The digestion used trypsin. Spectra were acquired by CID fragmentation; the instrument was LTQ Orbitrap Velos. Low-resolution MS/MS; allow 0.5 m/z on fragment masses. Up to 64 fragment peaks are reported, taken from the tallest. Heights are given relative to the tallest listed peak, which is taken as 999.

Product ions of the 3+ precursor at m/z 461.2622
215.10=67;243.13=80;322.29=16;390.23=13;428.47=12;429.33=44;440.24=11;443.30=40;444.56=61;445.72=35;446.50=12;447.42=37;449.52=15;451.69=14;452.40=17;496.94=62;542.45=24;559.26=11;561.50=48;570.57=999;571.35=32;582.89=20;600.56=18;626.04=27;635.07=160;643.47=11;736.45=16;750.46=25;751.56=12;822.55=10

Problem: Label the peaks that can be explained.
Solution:
- 570.57: y10 2+
- 635.07: y11 2+
- 243.13: b2
- 429.33: y4
- 447.42: y8 2+
- 626.04: y11-H2O 2+
- 542.45: y5
- 643.47: y6

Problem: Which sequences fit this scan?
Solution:
* LEFVSYTLGKPK, very strong

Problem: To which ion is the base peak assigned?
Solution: The signal at m/z 570.57 is annotated y10 2+: the last 10 residues (FVSYTLGKPK), charge 2+.

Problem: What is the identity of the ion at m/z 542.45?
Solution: At m/z 542.45: y5, corresponding to the last 5 residues (LGKPK), charge 1+.

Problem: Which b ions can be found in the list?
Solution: b2.

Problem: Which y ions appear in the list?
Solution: y4, y5, y6, y8, y10 and y11.